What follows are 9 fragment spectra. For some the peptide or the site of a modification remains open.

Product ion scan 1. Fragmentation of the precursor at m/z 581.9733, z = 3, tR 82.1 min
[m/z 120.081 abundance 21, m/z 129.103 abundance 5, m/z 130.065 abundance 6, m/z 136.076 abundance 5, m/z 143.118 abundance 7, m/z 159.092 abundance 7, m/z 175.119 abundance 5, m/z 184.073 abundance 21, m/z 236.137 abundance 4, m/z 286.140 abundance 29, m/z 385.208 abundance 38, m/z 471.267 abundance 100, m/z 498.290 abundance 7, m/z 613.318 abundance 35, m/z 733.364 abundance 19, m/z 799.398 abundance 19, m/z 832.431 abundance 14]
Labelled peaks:
imm. F 120.081
a1 143.118
imm. W 159.092
y1 175.119
y4++ 236.137
b2 286.140
b3 385.208
y4 471.267
b4 498.290
b5 613.318
y6 733.364
b6 799.398
y7 832.431
Peptide call: (+57.02)-IDVIDWLVFDPAQR (moderate)

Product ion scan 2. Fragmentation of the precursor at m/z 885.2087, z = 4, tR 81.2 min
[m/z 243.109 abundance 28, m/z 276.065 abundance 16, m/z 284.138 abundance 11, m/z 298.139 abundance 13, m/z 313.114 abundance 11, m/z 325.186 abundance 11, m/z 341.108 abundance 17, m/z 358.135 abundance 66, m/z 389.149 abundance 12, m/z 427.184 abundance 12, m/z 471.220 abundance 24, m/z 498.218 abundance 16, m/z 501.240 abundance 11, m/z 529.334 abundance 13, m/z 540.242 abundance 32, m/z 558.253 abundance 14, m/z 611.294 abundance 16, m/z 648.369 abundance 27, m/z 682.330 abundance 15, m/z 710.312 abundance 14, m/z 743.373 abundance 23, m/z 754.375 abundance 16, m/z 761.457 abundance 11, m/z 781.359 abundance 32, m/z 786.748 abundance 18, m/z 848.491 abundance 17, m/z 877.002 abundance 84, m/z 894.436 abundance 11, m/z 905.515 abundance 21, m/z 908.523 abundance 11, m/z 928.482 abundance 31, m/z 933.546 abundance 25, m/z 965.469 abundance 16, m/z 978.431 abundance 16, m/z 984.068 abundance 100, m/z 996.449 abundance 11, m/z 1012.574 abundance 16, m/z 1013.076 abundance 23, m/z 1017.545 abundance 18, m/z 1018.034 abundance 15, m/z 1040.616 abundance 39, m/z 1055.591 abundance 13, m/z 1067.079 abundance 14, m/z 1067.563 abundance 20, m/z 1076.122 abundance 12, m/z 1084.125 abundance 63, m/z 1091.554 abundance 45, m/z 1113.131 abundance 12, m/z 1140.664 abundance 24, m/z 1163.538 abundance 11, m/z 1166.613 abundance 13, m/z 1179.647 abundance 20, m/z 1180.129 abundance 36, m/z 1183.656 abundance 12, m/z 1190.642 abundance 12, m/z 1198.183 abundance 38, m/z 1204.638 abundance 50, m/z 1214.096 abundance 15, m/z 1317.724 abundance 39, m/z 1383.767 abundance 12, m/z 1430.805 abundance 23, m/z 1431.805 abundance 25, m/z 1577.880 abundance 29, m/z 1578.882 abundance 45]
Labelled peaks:
int PEA 298.139
int PQV 325.186
int GNDA 358.135
int PEAE 427.184
int PEAEA 498.218
y3 501.240
int PWPEAE 710.312
y5 743.373
y19+++ 786.748
y6 928.482
b9-H2O 978.431
b9 996.449
y16++ 1017.545
y17++ 1067.079
y7 1091.554
b11-NH3 1163.538
y19++ 1179.647
y8 1204.638
y9 1317.724
y10 1430.805
y10 13C 1431.805
y11 1577.880
y11 13C 1578.882
Peptide call: NTPWPEAEAIAPQVGNDAVFLILYK(+57.02)ELYYR (weak)

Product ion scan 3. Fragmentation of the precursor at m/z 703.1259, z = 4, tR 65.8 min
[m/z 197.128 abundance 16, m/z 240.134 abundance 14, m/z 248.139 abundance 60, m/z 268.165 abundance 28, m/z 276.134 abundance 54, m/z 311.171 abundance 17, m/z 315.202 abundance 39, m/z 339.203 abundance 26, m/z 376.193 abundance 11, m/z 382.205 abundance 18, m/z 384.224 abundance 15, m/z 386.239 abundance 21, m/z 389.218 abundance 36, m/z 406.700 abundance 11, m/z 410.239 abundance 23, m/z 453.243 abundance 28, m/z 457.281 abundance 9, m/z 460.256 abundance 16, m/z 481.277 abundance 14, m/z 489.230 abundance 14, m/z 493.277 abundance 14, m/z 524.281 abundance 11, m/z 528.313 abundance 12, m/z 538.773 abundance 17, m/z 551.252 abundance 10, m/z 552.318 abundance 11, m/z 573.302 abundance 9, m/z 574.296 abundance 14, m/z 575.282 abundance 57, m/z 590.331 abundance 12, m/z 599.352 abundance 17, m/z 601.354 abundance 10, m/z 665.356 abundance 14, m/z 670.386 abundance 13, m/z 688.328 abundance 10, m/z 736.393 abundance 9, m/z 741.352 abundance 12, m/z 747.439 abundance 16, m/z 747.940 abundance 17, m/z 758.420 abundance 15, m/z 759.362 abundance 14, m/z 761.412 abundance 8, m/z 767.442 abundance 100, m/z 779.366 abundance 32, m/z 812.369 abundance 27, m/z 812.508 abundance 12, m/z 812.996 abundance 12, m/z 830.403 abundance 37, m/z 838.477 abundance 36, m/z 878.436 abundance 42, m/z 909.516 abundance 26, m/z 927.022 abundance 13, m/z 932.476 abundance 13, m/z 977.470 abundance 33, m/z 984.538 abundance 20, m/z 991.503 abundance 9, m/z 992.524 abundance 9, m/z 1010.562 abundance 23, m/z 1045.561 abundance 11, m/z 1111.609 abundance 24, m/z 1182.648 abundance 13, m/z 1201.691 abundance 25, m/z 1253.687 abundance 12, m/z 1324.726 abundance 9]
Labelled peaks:
int PV 197.128
int AAP 240.134
a2 248.139
int APV 268.165
b2 276.134
int AAAP 311.171
y3 315.202
int AAPV 339.203
int PAAAA 382.205
y9++ 384.224
y4 386.239
b3 389.218
int PVAAA 410.239
int PAAAAA 453.243
y5 457.281
b4 460.256
y6 528.313
int PSAFVA 573.302
b5 575.282
y7 599.352
y8 670.386
b7-H2O 741.352
b7 759.362
y9 767.442
b8 830.403
y10 838.477
y11 909.516
b9 977.470
y12 1010.562
y13 1111.609
y14 1182.648
y15 1253.687
y16 1324.726
Peptide call: (+57.02)-AFLADPSAFVAAAPVAAATTAAPAAAAAPAK (moderate)

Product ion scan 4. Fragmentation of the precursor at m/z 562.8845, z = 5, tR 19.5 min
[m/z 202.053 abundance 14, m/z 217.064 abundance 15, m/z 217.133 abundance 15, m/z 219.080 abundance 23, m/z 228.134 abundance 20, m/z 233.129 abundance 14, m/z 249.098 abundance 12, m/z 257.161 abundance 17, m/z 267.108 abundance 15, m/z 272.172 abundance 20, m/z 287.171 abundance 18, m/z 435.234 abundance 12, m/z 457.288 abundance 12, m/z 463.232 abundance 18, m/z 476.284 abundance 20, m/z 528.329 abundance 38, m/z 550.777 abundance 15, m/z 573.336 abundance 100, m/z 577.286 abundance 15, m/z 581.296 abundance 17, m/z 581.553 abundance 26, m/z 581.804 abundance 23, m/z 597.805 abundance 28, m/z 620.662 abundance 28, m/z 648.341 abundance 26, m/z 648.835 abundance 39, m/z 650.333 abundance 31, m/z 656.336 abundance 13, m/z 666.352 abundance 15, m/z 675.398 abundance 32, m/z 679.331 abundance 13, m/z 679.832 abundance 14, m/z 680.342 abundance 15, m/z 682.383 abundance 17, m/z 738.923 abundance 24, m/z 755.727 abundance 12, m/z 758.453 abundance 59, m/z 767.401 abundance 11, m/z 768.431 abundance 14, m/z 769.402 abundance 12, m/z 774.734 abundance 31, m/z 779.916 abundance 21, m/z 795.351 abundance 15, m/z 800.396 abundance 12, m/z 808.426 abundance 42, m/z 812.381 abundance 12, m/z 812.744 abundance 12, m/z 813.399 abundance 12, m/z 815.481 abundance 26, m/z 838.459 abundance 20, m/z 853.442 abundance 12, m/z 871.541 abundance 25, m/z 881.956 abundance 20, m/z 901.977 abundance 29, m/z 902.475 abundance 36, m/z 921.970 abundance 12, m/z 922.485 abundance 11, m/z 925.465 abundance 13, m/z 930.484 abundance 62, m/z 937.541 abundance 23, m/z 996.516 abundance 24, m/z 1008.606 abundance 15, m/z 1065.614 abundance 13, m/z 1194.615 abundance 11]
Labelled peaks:
b3 228.134
y5++ 287.171
int PVEH 463.232
y4 476.284
y5 573.336
y17+++ 620.662
y18+++ 666.352
y7 758.453
y21+++ 774.734
y14++ 779.916
y15++ 808.426
y22+++ 812.744
y8 871.541
y16++ 881.956
y17-NH3++ 921.970
y17++ 930.484
y9 1065.614
Peptide call: GVAM(+15.99)NPVEHPFGGGNHQH(+57.02)IGKPSTIR (weak) or GVAM(+15.99)NPVEHPFGGGNH(+57.02)QHIGKPSTIR (very weak)
Positional isomers that this scan does not fully resolve.

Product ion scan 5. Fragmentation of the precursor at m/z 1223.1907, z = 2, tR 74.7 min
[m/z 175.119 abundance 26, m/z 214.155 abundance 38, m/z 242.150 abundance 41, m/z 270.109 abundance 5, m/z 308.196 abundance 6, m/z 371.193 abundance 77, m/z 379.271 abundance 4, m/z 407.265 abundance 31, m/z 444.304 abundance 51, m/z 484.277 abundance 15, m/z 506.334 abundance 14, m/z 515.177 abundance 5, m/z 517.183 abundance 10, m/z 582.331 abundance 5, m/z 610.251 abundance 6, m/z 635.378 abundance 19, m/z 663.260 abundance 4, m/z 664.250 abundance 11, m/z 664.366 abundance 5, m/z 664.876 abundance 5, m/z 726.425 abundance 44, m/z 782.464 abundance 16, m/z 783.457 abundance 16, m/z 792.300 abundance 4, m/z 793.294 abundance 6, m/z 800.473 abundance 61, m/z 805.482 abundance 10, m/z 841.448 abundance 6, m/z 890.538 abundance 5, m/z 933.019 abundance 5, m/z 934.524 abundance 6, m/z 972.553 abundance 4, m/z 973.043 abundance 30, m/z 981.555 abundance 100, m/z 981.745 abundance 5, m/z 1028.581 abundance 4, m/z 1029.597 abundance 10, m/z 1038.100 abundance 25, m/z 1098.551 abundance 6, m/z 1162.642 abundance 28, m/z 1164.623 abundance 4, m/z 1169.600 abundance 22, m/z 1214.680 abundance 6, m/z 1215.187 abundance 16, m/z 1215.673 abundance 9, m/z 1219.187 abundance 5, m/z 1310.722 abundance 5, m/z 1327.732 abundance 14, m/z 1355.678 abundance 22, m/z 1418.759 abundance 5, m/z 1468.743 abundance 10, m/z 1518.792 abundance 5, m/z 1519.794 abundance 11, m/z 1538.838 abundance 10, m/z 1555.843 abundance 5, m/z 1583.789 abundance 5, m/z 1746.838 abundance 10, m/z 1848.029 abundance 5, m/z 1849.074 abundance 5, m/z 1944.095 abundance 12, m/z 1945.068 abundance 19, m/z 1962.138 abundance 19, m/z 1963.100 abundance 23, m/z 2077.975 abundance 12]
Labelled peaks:
y1 175.119
a2 214.155
b2 242.150
int LPP 308.196
b3 371.193
int PPLV 407.265
y3 444.304
b4 484.277
int PPLVV 506.334
int PPLVVE 635.378
y11++ 664.366
y6-H2O 782.464
y6 800.473
b8 890.538
y17-H2O++ 972.553
y17-NH3++ 973.043
y17++ 981.555
y8 1028.581
y18++ 1038.100
parent-NH3++ 1214.680
parent-NH3++ 13C 1215.187
y11 1327.732
y13 1555.843
y16-NH3 1848.029
y17-H2O 1944.095
y17-NH3 1945.068
Peptide call: (+57.02)-ALELPPLVVEGIELDQLDLRR (moderate)

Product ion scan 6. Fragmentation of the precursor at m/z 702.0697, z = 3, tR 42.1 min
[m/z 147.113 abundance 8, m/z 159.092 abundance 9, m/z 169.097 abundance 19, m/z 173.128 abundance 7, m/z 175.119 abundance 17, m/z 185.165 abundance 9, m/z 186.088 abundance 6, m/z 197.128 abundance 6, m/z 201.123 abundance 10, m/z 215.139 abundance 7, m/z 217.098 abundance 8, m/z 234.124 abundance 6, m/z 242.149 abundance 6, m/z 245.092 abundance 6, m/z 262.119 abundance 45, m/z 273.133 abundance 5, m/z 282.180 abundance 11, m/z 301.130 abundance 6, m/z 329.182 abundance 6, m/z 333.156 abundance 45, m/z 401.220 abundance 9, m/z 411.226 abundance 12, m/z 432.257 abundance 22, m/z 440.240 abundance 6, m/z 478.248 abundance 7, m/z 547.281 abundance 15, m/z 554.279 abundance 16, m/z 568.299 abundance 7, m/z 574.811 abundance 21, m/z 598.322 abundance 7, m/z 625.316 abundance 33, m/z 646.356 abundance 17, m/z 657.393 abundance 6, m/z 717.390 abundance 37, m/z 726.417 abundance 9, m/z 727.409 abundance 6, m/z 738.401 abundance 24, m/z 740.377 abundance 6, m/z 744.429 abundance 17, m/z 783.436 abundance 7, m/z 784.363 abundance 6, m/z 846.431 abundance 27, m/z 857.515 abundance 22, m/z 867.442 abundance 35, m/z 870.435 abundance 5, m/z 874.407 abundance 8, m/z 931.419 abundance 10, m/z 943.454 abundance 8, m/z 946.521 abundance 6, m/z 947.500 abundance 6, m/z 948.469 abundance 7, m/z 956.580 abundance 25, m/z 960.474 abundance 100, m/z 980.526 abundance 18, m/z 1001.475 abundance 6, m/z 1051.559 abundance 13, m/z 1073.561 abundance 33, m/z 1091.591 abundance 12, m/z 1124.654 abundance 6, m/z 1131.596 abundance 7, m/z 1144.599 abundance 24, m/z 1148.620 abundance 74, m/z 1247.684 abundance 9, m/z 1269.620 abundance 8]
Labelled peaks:
y1 175.119
int PAL 282.180
int SIQ 329.182
int PALE 411.226
y3 440.240
y4 554.279
y10++ 574.811
y5 625.316
b6 657.393
b7-H2O 726.417
y6 738.401
b7 744.429
b8 857.515
y7 867.442
b9 956.580
y8 980.526
y9 1051.559
b11 1124.654
y10-NH3 1131.596
y10 1148.620
y11 1247.684
Peptide call: KISSIQSIVPALEIANAH(+57.02)R (moderate)

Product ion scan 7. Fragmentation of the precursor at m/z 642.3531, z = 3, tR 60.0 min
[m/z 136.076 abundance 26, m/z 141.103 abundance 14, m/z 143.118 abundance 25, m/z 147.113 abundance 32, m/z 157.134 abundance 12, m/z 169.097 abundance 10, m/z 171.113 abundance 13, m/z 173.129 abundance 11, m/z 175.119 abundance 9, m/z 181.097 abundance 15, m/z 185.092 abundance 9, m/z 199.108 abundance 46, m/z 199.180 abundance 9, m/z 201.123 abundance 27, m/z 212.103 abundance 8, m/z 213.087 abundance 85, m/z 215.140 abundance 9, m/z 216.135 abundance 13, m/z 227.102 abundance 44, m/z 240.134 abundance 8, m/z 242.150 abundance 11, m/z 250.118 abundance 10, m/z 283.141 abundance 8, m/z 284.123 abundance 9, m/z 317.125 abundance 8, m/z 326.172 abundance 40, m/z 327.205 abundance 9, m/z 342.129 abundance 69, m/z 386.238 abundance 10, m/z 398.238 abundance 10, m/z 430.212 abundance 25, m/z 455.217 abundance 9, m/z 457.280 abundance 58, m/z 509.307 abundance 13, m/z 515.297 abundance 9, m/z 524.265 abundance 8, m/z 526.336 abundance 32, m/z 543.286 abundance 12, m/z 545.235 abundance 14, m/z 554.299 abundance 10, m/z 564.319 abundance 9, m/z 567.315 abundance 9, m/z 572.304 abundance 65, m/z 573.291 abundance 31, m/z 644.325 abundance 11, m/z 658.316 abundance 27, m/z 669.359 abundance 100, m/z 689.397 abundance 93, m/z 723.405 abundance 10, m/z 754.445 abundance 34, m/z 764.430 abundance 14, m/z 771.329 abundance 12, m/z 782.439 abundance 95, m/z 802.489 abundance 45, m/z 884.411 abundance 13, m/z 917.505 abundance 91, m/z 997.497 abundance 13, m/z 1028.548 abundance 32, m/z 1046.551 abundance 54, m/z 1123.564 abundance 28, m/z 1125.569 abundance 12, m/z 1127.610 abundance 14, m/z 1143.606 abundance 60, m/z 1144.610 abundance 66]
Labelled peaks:
imm. Y 136.076
int AP-CO 141.103
int GL-CO 143.118
y1 147.113
int AP 169.097
int GL 171.113
int PD-CO 185.092
b2-NH3 199.108
int PD 213.087
b2 216.135
int PE 227.102
int GLA 242.150
int APD 284.123
int YH(+15.99) 317.125
b7-H2O++ 326.172
int PED 342.129
b4 386.238
int LYH(+15.99) 430.212
int DLPE 455.217
b5 457.280
y4-NH3 509.307
y4 526.336
int DLYH(+15.99) 545.235
y9++ 572.304
b7 669.359
y5 689.397
a8 754.445
b8-H2O 764.430
int PEDLYH(+15.99) 771.329
b8 782.439
y6 802.489
y7 917.505
y8-H2O 1028.548
y8 1046.551
b11 1123.564
y9 1143.606
y9 13C 1144.610
Peptide call: SKGLAPDLPEDLYH(+15.99)LIK (moderate)

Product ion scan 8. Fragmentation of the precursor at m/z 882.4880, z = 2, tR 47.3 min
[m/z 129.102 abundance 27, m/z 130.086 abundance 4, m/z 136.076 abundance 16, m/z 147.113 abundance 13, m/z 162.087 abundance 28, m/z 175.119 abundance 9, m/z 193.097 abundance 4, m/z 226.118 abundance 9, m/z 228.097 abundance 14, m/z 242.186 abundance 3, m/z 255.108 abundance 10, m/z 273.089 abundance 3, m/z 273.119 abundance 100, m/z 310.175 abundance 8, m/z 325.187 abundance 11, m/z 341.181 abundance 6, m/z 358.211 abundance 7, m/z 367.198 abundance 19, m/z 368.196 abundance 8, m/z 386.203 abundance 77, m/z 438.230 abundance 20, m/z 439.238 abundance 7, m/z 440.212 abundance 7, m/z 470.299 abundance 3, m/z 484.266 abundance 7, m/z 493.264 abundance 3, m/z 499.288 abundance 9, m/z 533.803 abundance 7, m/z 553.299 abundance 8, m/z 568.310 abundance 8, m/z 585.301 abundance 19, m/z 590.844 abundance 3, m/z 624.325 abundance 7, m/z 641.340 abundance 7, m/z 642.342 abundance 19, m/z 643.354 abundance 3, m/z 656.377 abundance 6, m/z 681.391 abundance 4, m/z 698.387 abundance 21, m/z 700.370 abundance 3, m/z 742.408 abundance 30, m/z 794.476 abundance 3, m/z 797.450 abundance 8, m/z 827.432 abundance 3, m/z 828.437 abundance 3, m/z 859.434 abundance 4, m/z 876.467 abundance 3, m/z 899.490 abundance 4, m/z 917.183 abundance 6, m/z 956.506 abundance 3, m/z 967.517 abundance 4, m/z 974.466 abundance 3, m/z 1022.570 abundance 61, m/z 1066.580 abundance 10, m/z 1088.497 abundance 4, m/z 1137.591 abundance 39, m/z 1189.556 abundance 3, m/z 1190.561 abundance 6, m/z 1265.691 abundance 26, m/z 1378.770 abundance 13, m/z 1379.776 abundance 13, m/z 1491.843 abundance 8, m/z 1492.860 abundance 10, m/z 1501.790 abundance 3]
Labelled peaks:
y1-H2O 129.102
y1-NH3 130.086
imm. Y 136.076
y1 147.113
int PQ 226.118
int LK 242.186
b2-H2O 255.108
b2 273.119
y2 310.175
int PQV 325.187
int KDP 341.181
a3 358.211
y3 367.198
b3-H2O 368.196
b3 386.203
y4 438.230
int DPQV 440.212
int LLKD 470.299
b8++ 484.266
b4 499.288
b9++ 533.803
y5 585.301
int PQVLFA 656.377
y6 698.387
b6 742.408
y7 797.450
b8 967.517
y9 1022.570
b9 1066.580
y10 1137.591
y11 1265.691
y12 1378.770
b12-H2O 1379.776
y13 1491.843
Peptide call: (+57.02)-SQLLKDPQVLFAGYK (moderate)

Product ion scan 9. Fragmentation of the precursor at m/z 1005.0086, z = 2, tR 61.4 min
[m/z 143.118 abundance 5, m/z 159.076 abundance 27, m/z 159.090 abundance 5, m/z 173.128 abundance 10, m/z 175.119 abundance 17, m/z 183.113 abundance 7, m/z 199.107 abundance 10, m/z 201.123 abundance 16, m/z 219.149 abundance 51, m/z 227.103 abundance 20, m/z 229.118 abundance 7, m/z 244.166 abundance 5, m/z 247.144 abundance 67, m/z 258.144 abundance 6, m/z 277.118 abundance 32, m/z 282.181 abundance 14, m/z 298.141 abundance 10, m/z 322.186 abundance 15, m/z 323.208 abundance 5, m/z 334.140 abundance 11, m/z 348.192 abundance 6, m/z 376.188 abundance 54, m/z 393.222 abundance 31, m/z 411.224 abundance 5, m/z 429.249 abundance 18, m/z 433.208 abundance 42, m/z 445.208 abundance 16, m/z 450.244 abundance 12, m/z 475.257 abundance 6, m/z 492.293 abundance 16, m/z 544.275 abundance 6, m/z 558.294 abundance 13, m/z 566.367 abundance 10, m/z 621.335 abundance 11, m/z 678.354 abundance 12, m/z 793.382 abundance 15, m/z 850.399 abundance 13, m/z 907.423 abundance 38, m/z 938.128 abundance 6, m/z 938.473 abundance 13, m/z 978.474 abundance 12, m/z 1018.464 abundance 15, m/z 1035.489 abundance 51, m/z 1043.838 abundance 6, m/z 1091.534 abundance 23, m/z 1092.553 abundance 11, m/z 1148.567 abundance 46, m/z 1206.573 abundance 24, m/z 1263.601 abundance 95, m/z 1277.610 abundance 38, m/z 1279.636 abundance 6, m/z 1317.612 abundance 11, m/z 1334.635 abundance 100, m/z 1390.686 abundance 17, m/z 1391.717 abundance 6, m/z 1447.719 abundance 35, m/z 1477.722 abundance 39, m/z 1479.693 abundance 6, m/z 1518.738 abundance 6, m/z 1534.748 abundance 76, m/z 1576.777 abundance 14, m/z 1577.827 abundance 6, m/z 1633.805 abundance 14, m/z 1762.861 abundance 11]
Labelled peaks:
int SL-CO 173.128
y1 175.119
int SL-H2O 183.113
int SL 201.123
a2 219.149
int EV 229.118
b2 247.144
int FE 277.118
y2 322.186
a3 348.192
b3 376.188
y3 393.222
b4 475.257
y4 492.293
b5-H2O 544.275
y5 621.335
y6 793.382
y7 907.423
y8-NH3 1018.464
y8 1035.489
y9 1148.567
y10 1263.601
y11-NH3 1317.612
y11 1334.635
y12 1447.719
y13 1534.748
y14 1633.805
y15 1762.861
Peptide call: VFEVSLADLQND(+57.02)EVAFR (weak) or VFEVSLADLQNDE(+57.02)VAFR (very weak)
Positional isomers that this scan does not fully resolve.

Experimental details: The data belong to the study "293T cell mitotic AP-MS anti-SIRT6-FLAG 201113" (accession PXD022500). Species: Homo sapiens. Paclitaxel-arrested 293T cells lysed, anti-FLAG immunoprecipitation, SDS-PAGE, in-gel tryptic digestion; nano-LC C18 120 min gradient, Q Exactive HF-X DDA, ion trap CID MS/MS; Sequest HT/Proteome Discoverer and SAINT scoring. Sample details: strain: HEK293T; material: cells; treatment: paclitaxel (mitotic arrest); time: mitosis; medium: DMEM with 10% fetal bovine serum; extract: anti-FLAG immunoprecipitation, in-gel digest. Digested with trypsin. How were the ions fragmented? By HCD.